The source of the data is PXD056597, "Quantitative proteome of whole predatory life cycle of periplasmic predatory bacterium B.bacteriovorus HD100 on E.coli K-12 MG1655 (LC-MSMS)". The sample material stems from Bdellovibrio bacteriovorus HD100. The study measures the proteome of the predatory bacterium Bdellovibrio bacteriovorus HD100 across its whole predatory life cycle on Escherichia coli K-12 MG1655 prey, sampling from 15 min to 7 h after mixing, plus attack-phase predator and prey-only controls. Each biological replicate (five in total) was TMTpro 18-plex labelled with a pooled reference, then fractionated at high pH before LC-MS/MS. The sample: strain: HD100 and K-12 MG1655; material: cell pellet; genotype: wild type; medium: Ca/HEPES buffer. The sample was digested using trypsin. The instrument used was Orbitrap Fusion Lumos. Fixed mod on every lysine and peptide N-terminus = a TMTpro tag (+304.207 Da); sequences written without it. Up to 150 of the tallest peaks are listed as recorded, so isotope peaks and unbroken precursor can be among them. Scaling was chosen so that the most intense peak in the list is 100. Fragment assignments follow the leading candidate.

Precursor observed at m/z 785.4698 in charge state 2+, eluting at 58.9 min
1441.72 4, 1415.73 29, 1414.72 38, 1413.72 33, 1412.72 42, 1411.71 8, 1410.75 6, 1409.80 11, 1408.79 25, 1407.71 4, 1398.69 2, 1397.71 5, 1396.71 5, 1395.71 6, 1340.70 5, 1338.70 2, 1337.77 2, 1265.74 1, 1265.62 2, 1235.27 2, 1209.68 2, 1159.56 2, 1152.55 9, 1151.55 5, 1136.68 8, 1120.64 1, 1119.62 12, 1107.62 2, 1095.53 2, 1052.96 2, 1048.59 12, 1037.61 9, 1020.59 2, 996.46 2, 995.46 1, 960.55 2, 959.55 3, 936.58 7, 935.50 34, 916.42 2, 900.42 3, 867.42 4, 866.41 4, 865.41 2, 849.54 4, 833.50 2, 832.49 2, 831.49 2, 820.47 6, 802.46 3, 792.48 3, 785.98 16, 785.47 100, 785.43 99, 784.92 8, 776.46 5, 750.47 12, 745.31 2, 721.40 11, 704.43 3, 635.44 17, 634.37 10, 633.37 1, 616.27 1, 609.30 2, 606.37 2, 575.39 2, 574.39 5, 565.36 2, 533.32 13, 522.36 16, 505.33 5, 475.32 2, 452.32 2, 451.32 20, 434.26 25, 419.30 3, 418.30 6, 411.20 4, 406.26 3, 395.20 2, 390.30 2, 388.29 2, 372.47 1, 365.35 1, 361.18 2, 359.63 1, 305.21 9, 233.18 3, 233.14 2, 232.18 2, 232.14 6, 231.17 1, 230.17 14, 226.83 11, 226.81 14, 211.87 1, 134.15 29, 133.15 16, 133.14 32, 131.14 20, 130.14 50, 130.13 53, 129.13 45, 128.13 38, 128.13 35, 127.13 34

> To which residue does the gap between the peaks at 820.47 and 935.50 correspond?
The two peaks differ by 115.03; this matches aspartate (D), residue mass 115.03.

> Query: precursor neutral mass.
A neutral mass of 1568.925 Da follows from (m/z − 1.00728) × 2.

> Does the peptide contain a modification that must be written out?
No reportable modification.

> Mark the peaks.
precursor^2+ = 785.47, tag reporter = 130.13, tag reporter = 130.14, tag reporter = 129.13, tag reporter = 128.13, tag reporter = 128.13, tag reporter = 127.13, b6 = 935.50, tag reporter = 133.14, tag reporter = 134.15, b1 = 434.26, y1 = 451.32, tag reporter = 131.14, y3 = 635.44, tag reporter = 133.15, y2 = 522.36, b2 = 533.32, y4 = 750.47, b7 = 1048.59, b8 = 1119.62, b4 = 721.40, b3 = 634.37, tag ion = 305.21, y7 = 1037.61, y8 = 1136.68, b5 = 820.47, precursor-18^2+ = 776.46, a2 = 505.33, y5 = 849.54, a1 = 406.26, a5 = 792.48, b5-18 = 802.46, y7-17 = 1020.59, y1 13C = 452.32, a3 = 606.37

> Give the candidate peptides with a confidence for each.
* EVTSVDIAK | near certain, 99%

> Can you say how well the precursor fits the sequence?
The computed m/z is 785.4708; the error is therefore -1.3 ppm.

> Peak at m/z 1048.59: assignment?
The peak at m/z 1048.59 comes from b7, that is, the first 7 residues (EVTSVDI), charge 1+.

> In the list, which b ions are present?
b1, b2, b3, b4, b5, b6, b7 and b8.